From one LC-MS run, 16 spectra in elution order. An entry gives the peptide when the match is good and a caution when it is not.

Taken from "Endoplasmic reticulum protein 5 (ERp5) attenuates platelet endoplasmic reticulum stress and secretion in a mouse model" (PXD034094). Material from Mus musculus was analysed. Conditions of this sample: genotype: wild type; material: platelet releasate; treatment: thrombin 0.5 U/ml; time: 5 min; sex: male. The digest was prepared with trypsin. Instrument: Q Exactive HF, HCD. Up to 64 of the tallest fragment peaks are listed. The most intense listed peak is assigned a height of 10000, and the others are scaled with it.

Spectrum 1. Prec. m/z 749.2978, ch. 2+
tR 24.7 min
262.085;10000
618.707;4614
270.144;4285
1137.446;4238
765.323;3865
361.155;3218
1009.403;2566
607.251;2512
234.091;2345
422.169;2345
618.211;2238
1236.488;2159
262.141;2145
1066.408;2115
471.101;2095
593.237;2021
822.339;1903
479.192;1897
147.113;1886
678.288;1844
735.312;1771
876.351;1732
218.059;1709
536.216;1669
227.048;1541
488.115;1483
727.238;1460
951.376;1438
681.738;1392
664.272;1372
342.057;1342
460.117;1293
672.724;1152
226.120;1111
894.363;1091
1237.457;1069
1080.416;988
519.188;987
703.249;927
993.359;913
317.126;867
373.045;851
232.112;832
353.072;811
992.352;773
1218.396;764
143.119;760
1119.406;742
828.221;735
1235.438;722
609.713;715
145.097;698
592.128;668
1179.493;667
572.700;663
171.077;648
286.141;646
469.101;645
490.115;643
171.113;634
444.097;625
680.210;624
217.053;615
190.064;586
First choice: TC(cam)VAD(cam)ESAANC(cam)DK
Confidence: 0.60
Next best: TC(cam)VADE(cam)SAANC(cam)DK (prob. 0.10)
These differ only in where the modification sits.
Measured neutral mass: 1496.581 Da
Ions assigned under the best match:
ion	m/z
y1	147.113
y2	262.141
y3	422.169
y4	536.216
y5	607.251
y6	678.288
y7	765.323
y8	894.363
y9	1066.408
y10	1137.446
b2	262.085
b3	361.155
y4-NH3	519.188
y8-H2O	876.351
a2	234.091
internal-VA-CO	143.119
internal-VA	171.113

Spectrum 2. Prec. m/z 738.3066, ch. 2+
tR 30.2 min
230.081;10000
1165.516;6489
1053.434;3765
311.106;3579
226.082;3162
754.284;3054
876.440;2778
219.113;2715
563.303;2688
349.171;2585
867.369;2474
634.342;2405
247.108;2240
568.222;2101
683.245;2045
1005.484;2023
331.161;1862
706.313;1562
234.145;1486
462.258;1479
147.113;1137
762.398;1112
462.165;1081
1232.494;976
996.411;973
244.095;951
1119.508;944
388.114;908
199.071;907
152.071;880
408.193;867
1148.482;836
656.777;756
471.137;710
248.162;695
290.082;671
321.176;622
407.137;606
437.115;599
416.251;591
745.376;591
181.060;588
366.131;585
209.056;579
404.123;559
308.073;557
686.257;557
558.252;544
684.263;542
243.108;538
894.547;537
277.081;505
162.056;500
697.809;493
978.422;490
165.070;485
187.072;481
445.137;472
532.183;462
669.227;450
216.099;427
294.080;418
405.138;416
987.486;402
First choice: YM(ox)C(cam)ENQATIS(fo)SK
Confidence: 0.85
Chemical formula: C59H94N16O24S2
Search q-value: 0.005
Taxon: Mus musculus
Measured neutral mass: 1474.599 Da
Ions assigned:
ion	m/z
y1	147.113
y2	234.145
y3	349.171
y4	462.258
y5	563.303
y6	634.342
y7	762.398
y8	876.440
y9	1005.484
y10	1165.516
y11^2+	656.777
b2	311.106
b3	471.137
y3-H2O	331.161
y7-NH3	745.376
y10-NH3	1148.482
b2-CH4SO	247.108
b3-CH4SO	407.137
p-CH4SO^2+	706.313
internal-C(cam)EN	404.123
internal-M(ox)C(cam)E	437.115
internal-C(cam)ENQ	532.183

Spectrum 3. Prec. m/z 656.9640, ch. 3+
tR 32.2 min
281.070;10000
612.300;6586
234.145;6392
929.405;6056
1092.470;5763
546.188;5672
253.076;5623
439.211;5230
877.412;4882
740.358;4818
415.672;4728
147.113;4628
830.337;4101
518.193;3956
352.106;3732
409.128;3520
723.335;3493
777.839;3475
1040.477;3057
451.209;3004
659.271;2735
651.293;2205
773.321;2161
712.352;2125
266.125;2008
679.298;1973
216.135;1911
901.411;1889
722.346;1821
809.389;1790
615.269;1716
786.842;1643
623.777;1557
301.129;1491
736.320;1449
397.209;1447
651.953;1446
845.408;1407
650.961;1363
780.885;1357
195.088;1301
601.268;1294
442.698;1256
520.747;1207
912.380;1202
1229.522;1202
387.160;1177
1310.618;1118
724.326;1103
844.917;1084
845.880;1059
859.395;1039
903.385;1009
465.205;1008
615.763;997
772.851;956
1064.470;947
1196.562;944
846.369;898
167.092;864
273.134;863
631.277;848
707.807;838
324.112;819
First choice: C(pyrocam)HAGHLNGVYHQGGTYSK
Confidence: 0.75
Measured neutral mass: 1967.870 Da
Ions assigned:
ion	m/z
y1	147.113
y2	234.145
y3	397.209
y6	612.300
y7	740.358
y8	877.412
y8^2+	439.211
y9	1040.477
y9^2+	520.747
y11	1196.562
y12	1310.618
y13^2+	712.352
y14^2+	780.885
y15^2+	809.389
y16^2+	844.917
b2	281.070
b3	352.106
b4	409.128
b5	546.188
b6	659.271
b7	773.321
b7^2+	387.160
b8	830.337
b8^2+	415.672
b9	929.405
b9^2+	465.205
b10	1092.470
b11	1229.522
b11^2+	615.269
b12^2+	679.298
b13^2+	707.807
b14^2+	736.320
b15^2+	786.842
y2-H2O	216.135
y7-H2O	722.346
y7-NH3	723.335
y8-H2O	859.395
b9-NH3	912.380
b15-H2O^2+	777.839
b17-NH3^2+	903.385
a2	253.076
a3	324.112
a5	518.193
a6	631.277
a9	901.411
a10	1064.470
p-H2O^3+	650.961
p-NH3^3+	651.293
internal-GH-CO	167.092
internal-GH	195.088
internal-HQ	266.125
internal-YH-CO	273.134
internal-YH	301.129

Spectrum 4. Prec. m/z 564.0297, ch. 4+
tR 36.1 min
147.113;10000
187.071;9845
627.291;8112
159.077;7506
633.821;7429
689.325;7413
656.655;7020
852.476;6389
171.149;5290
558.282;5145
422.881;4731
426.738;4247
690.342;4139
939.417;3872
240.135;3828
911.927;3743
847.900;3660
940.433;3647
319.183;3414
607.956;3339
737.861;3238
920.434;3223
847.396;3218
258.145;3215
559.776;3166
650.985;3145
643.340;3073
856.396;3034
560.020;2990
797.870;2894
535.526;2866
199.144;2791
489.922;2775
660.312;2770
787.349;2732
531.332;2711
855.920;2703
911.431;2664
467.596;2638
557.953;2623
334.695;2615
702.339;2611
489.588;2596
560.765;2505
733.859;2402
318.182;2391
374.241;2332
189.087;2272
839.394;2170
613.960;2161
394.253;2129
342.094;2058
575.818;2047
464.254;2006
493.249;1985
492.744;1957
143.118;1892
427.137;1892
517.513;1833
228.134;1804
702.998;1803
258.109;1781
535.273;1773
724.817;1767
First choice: DAVKEEDSLHW(ox)QRPGDVQK
Confidence: 0.60
Next best: DAVKEEDSLH(ox)WQRPGDVQK (prob. 0.10)
These differ only in where the modification sits.
Measured neutral mass: 2252.090 Da
Ions assigned under the best match:
ion	m/z
y1	147.113
y3	374.241
y6	643.340
y8^2+	464.254
y10^2+	633.821
y10^3+	422.881
y12^3+	489.588
y14^2+	855.920
y15^2+	920.434
y15^3+	613.960
y16^3+	656.655
y16^4+	492.744
y17^4+	517.513
y18^4+	535.273
b2	187.071
b7	787.349
b16^2+	940.433
b16^3+	627.291
b17^3+	660.312
b18^3+	702.998
y14-NH3^2+	847.396
y15-H2O^2+	911.431
y15-NH3^2+	911.927
a2	159.077
a3	258.145
p-NH3^4+	559.776
internal-VQ	228.134
y12^3+ isotope	489.922
y18^4+ isotope	535.526
y14-NH3^2+ isotope	847.900

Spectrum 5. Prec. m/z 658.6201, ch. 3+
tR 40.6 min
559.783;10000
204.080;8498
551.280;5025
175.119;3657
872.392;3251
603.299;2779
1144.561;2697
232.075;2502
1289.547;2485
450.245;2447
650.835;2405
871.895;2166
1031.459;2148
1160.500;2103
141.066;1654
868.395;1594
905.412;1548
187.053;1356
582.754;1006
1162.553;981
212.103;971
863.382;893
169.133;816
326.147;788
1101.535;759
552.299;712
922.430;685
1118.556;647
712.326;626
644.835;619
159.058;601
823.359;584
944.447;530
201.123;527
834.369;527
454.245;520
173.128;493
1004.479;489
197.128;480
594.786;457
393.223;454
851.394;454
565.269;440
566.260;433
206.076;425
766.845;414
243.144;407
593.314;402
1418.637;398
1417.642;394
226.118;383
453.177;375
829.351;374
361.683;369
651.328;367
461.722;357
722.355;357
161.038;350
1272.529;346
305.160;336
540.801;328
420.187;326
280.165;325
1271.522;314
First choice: C(cam)APNNKEEYN(-nh3)GYTGAFR
Confidence: 0.70
Measured neutral mass: 1972.838 Da
Ions assigned:
ion	m/z
y1	175.119
y3	393.223
y4	450.245
y8	868.395
y9	1031.459
y10	1160.500
y11	1289.547
y12	1417.642
y14^2+	823.359
y15^2+	871.895
b2	232.075
y2-NH3	305.160
y11-H2O	1271.522
y15-NH3^2+	863.382
a2	204.080
internal-PNN	326.147
internal-PNNKEE	712.326
y15^2+ isotope	872.392
y11-H2O isotope	1272.529
y12 isotope	1418.637

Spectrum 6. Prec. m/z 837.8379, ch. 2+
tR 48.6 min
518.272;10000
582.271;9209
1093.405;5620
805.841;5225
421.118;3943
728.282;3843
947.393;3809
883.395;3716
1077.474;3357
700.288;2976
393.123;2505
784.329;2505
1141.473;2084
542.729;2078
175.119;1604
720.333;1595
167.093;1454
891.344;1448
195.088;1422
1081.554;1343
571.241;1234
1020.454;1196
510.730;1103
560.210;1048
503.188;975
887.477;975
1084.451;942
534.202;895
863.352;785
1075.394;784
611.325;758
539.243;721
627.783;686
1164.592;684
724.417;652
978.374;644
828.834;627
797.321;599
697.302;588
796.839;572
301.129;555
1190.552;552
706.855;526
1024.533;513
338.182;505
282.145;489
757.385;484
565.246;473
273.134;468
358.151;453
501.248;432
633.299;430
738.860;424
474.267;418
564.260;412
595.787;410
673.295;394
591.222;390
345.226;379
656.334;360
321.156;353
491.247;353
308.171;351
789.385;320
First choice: C(cam)N(-nh3)YLGHYSDPM(ox)YR
Confidence: 0.65
Next best: C(cam)N(-nh3)YLGHYSDP(ox)MYR (prob. 0.10)
These differ only in where the modification sits.
Measured neutral mass: 1673.661 Da
Ions assigned under the best match:
ion	m/z
y1	175.119
y2	338.182
y4	582.271
y5	697.302
y6	784.329
y7	947.393
y8	1084.451
y8^2+	542.729
y9	1141.473
y9^2+	571.241
y10^2+	627.783
b3	421.118
b4	534.202
b5	591.222
b6	728.282
b7	891.344
b8	978.374
b9	1093.405
y2-NH3	321.156
y4-CH4SO	518.272
y4-H2O	564.260
y4-NH3	565.246
y5-CH4SO	633.299
y6-CH4SO	720.333
y7-CH4SO	883.395
y8-CH4SO	1020.454
y8-CH4SO^2+	510.730
y9-CH4SO	1077.474
y9-CH4SO^2+	539.243
y10-CH4SO	1190.552
y10-CH4SO^2+	595.787
b9-H2O	1075.394
a3	393.123
a6	700.288
a7	863.352
p-CH4SO^2+	805.841
p-H2O^2+	828.834
internal-GH-CO	167.093
internal-GH	195.088
internal-HY-CO	273.134
internal-HY	301.129
internal-LGH	308.171
internal-GHY	358.151
internal-HYSD	503.188

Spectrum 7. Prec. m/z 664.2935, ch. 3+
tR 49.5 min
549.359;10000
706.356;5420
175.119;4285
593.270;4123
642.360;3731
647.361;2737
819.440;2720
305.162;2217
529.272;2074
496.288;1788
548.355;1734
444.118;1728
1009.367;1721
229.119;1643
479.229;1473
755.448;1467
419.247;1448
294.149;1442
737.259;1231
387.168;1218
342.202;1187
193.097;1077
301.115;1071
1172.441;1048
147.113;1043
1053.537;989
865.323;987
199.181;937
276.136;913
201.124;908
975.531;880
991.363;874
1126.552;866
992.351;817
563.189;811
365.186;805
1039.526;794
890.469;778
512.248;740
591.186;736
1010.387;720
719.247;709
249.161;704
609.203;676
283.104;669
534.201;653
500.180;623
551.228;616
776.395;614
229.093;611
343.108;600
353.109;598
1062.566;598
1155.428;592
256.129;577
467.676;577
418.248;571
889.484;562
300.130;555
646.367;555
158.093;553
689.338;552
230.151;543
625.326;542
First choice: EN(deam)GC(cam)FQQSGYLLNNAM(ox)K
Confidence: 0.95
Chemical formula: C83H127N23O30S2
Taxon: Mus musculus
Measured neutral mass: 1989.859 Da
Ions assigned:
ion	m/z
y1	147.113
y2	294.149
y3	365.186
y4	479.229
y5	593.270
y6	706.356
y7	819.440
y9	1039.526
y10	1126.552
b5	609.203
b6	737.259
b7	865.323
b9	1009.367
b10	1172.441
y2-CH4SO	230.151
y2-H2O	276.136
y5-CH4SO	529.272
y6-CH4SO	642.360
y6-NH3	689.338
y7-CH4SO	755.448
y9-CH4SO	975.531
y10-CH4SO	1062.566
b4-H2O	444.118
b5-H2O	591.186
b6-H2O	719.247
b9-H2O	991.363
b9-NH3	992.351
internal-NNA	300.130

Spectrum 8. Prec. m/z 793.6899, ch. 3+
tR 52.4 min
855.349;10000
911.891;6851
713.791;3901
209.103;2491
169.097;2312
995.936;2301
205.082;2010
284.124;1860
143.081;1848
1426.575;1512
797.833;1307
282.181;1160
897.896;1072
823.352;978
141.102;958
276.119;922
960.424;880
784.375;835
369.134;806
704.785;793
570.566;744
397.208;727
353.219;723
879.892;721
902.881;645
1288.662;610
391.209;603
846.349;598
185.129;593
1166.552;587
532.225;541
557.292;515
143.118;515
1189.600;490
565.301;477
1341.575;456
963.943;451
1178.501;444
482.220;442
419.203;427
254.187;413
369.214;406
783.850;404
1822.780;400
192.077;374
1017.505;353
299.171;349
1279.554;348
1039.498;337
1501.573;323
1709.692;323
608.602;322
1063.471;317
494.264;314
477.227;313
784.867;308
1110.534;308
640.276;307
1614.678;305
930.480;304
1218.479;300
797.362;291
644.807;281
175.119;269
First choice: AHC(cam)LSEVEHDTM(ox)PADLPAIAAD
Confidence: 0.99
Chemical formula: C99H155N27O37S2
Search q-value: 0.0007
Taxon: Mus musculus
Measured neutral mass: 2378.048 Da
Ions assigned:
ion	m/z
y2	205.082
y3	276.119
y6	557.292
b2	209.103
b3	369.134
b4	482.220
b7	797.362
b9	1063.471
b10	1178.501
b11	1279.554
b11^2+	640.276
b12	1426.575
b12^2+	713.791
b14^2+	797.833
b15	1709.692
b15^2+	855.349
b16	1822.780
b16^2+	911.891
b17^2+	960.424
b18^2+	995.936
b12-H2O^2+	704.785
b15-H2O^2+	846.349
b16-H2O^2+	902.881
internal-PA-CO	141.102
internal-AA	143.081
internal-PA	169.097
internal-AI	185.129
internal-LPA	282.181
internal-PAD	284.124
internal-PAIA	353.219
internal-PADL	397.208
internal-PADLP	494.264
internal-PADLPA	565.301

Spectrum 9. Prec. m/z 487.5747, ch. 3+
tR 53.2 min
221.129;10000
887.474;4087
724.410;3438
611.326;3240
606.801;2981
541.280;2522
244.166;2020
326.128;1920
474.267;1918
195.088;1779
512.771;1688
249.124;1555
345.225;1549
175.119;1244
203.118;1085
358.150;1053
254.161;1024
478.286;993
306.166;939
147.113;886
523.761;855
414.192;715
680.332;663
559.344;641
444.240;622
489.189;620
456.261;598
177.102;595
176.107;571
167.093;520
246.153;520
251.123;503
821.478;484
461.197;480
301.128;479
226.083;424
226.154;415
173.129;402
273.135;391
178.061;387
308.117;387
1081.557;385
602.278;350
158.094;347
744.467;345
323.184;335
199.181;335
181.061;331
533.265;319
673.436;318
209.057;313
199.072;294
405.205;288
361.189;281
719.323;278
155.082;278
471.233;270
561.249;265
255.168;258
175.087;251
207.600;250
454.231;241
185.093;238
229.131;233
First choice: TFMGHYLHEVAR
Confidence: 0.99
Chemical formula: C66H97N19O17S
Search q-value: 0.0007
Taxon: Mus musculus
Measured neutral mass: 1459.702 Da
Ions assigned:
ion	m/z
y1	175.119
y2	246.153
y3	345.225
y4	474.267
y5	611.326
y5^2+	306.166
y6	724.410
y7	887.474
y7^2+	444.240
y8^2+	512.771
y9	1081.557
y9^2+	541.280
y9^3+	361.189
y10^2+	606.801
y11^2+	680.332
b2	249.124
y1-NH3	158.094
y2-NH3	229.131
y4-H2O	456.261
a2	221.129
internal-GH-CO	167.093
internal-GH	195.088
internal-HY-CO	273.135
internal-HY	301.128
internal-MGH	326.128
internal-GHY	358.150
internal-GHYL	471.233
internal-MGHY	489.189

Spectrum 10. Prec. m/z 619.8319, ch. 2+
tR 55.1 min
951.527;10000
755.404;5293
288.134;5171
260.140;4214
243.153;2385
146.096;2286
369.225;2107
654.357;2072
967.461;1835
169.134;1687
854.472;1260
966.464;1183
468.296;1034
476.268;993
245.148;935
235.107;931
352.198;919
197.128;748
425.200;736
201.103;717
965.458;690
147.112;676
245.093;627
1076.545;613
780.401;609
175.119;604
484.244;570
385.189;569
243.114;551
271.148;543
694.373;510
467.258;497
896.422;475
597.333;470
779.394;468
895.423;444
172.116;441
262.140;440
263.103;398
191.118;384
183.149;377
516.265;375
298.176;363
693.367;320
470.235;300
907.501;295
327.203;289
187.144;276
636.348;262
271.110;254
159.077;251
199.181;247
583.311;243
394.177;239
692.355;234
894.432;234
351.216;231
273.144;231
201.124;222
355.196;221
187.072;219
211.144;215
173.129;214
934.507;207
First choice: (+26)-FNPVTGEVPPR
Confidence: 0.70
Measured neutral mass: 1237.649 Da
Ions assigned:
ion	m/z
y1	175.119
y3	369.225
y4	468.296
y5	597.333
y6	654.357
y7	755.404
y8	854.472
y9	951.527
y9^2+	476.268
b2	288.134
b3	385.189
y3-H2O	351.216
y3-NH3	352.198
y6-H2O	636.348
y9-NH3	934.507
y9-H2O^2+	467.258
b2-NH3	271.110
a1	146.096
a2	260.140
internal-TG	159.077
internal-PV-CO	169.134
internal-VT-CO	173.129
internal-GE	187.072
internal-PV	197.128
internal-VT	201.124
internal-PVT	298.176
internal-PVTG	355.196
internal-PVTGE	484.244
internal-PVTGEV	583.311

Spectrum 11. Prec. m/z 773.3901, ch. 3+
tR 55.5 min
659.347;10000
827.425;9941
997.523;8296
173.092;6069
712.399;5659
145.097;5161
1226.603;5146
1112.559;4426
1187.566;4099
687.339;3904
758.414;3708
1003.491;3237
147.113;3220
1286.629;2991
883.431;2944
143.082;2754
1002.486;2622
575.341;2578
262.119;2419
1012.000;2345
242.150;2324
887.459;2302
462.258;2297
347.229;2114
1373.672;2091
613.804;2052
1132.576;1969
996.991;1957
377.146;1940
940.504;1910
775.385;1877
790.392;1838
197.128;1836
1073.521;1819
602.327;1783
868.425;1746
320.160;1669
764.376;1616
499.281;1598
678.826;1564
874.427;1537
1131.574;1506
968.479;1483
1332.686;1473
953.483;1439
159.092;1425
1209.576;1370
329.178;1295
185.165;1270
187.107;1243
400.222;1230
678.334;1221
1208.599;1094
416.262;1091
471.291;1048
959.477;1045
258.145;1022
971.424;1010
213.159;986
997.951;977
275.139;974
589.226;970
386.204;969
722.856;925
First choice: SAVSC(cam)LWAKVNPDEVGGEALGR isolated at M+3
Confidence: 0.90
Chemical formula: C99H159N29O33S
Measured neutral mass: 2317.148 Da (M+3 peak)
Ions assigned:
ion	m/z
y4	416.262
y6	602.327
y7	659.347
y8	758.414
y9	887.459
y10	1002.486
b3	258.145
imm. W	159.092
y10 isotope	1003.491

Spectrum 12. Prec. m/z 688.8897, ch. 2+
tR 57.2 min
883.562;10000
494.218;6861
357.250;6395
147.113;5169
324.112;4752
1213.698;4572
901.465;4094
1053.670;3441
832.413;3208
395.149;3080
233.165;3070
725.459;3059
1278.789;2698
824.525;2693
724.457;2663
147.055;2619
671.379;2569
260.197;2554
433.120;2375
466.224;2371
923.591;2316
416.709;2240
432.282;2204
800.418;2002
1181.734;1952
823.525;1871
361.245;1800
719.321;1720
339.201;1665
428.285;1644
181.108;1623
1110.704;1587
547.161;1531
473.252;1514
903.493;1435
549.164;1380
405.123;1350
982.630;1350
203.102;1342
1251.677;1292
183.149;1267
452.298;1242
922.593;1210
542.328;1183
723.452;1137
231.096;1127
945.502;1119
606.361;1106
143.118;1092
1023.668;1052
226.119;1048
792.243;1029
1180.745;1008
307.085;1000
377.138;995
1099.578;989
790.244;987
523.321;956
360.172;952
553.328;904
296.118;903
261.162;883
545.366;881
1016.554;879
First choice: (+26)-HC(cam)AVPQLIATLK
Confidence: 0.80
Measured neutral mass: 1375.765 Da
Ions assigned:
ion	m/z
y1	147.113
y2	260.197
y3	361.245
y4	432.282
y5	545.366
y8	883.562
y9	982.630
y10	1053.670
y11	1213.698
b2	324.112
b3	395.149
b4	494.218
b6^2+	360.172
b7	832.413
b7^2+	416.709
b8	945.502
b8^2+	473.252
b3-H2O	377.138
b10-H2O	1099.578
a2	296.118
a4	466.224
internal-PQ	226.119
internal-PQL	339.201
internal-PQLIA	523.321

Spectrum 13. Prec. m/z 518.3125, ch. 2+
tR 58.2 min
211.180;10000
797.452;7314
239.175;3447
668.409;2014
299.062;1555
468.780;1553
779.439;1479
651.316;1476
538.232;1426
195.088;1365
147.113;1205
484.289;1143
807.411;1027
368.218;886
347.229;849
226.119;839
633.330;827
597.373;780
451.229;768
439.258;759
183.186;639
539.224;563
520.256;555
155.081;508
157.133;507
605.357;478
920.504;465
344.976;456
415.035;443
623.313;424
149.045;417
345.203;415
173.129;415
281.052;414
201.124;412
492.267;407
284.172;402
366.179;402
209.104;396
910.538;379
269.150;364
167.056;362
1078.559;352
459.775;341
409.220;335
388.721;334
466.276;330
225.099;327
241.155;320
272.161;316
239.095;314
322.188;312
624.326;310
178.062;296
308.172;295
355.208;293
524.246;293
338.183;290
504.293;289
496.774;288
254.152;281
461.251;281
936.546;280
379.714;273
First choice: (+26)-VLEALHSIK
Confidence: 0.35
Measured neutral mass: 1034.610 Da
Ions assigned:
ion	m/z
y1	147.113
y3	347.229
y4	484.289
y5	597.373
y6	668.409
y7	797.452
y8	910.538
b2	239.175
b3	368.218
b4	439.258
b6^2+	345.203
b7^2+	388.721
y4-H2O	466.276
y7-H2O	779.439
b7-H2O^2+	379.714
a2	211.180
internal-SI-CO	173.129
internal-SI	201.124
internal-HS	225.099
internal-ALH	322.188
internal-LHS	338.183
internal-ALHS	409.220
internal-EALH	451.229

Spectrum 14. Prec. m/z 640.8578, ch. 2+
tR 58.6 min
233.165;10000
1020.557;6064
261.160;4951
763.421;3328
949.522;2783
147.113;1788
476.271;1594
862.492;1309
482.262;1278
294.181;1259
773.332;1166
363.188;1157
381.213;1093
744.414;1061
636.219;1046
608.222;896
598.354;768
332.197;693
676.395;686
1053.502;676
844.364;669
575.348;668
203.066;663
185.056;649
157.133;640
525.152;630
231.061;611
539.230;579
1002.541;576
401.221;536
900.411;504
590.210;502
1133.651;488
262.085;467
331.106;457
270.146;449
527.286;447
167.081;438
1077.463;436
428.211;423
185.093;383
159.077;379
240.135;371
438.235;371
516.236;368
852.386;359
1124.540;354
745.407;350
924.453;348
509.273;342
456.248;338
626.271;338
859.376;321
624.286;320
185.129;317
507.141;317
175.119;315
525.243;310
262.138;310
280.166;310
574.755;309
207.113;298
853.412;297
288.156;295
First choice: FLASVSTVLTS(fo)K
Confidence: 0.40
Next best: FIASVSTVLTS(fo)K (prob. 0.40)
The I/L forms fit the peaks equally well.
Measured neutral mass: 1279.701 Da
Ions assigned under the best match:
ion	m/z
y1	147.113
y2	262.138
y3	363.188
y4	476.271
y5	575.348
y6	676.395
y7	763.421
y8	862.492
y9	949.522
y10	1020.557
y11	1133.651
b2	261.160
b3	332.197
y7-H2O	745.407
y10-H2O	1002.541
b4-H2O	401.221
a2	233.165
internal-LA-CO	157.133
internal-AS	159.077
internal-LA	185.129
internal-VST-H2O	270.146
internal-VST	288.156

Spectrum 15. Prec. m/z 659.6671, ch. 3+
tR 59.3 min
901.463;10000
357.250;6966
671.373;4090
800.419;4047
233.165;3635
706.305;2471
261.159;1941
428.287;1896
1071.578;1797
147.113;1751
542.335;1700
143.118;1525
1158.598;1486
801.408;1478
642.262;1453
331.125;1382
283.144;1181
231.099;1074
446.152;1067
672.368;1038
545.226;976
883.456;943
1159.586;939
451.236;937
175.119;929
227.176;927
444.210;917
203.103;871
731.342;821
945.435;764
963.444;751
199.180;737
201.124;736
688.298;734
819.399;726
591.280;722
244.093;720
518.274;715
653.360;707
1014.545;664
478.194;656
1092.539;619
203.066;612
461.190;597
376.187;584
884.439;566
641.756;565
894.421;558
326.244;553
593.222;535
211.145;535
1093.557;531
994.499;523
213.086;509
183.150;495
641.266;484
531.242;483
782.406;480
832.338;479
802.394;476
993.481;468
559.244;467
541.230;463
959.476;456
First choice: IFN(deam)SGADLSGITEENAPLK
Confidence: 0.99
Chemical formula: C86H137N21O32
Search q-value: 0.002
Taxon: Mus musculus
Measured neutral mass: 1975.979 Da
Ions assigned:
ion	m/z
y1	147.113
y3	357.250
y4	428.287
y5	542.335
y6	671.373
y7	800.419
y8	901.463
y8^2+	451.236
y9	1014.545
y10	1071.578
y11	1158.598
y16^2+	801.408
b2	261.159
b3	376.187
b6	591.280
b7	706.305
b8	819.399
b10	963.444
y6-H2O	653.360
y7-H2O	782.406
y8-H2O	883.456
y8-NH3	884.439
b7-H2O	688.298
b10-H2O	945.435
a2	233.165
internal-PL-CO	183.150
internal-LS	201.124
internal-N(deam)S	203.066
internal-TE-CO	203.103
internal-PL	211.145
internal-TE-H2O	213.086
internal-TE	231.099
internal-EN	244.093
internal-N(deam)SGA	331.125

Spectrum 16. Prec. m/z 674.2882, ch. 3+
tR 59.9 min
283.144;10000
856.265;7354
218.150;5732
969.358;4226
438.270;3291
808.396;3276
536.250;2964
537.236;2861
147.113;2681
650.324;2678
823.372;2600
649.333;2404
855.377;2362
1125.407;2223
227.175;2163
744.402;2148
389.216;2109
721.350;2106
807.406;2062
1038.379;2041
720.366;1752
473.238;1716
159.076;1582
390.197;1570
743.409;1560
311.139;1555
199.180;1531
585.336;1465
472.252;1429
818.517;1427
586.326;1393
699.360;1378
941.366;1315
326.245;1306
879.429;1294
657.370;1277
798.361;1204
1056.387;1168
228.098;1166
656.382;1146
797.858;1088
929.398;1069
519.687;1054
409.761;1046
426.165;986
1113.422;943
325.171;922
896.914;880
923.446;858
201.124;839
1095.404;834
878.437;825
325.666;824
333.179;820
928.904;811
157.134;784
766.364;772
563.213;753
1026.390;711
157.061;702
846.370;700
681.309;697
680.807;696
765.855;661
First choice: YFDSFGDLSSASAIM(ox)GNAK with an aluminium ion in place of three protons (+23.958 Da); the site is not settled
Confidence: 0.90
Measured neutral mass: 2019.843 Da
Ions assigned:
ion	m/z
y1	147.113
y2	218.150
y4	389.216
y5	536.250
y6	649.333
y6^2+	325.171
y7	720.366
y8	807.406
y9	878.437
y14^2+	681.309
y16^2+	798.361
y18^2+	929.398
b2	311.139
b3	426.165
b7	856.265
b8	969.358
b9	1056.387
y2-NH3	201.124
y5-CH4SO	472.252
y6-CH4SO	585.336
y8-CH4SO	743.409
b9-H2O	1038.379
b10-H2O	1125.407
a2	283.144
a8	941.366
internal-SA	159.076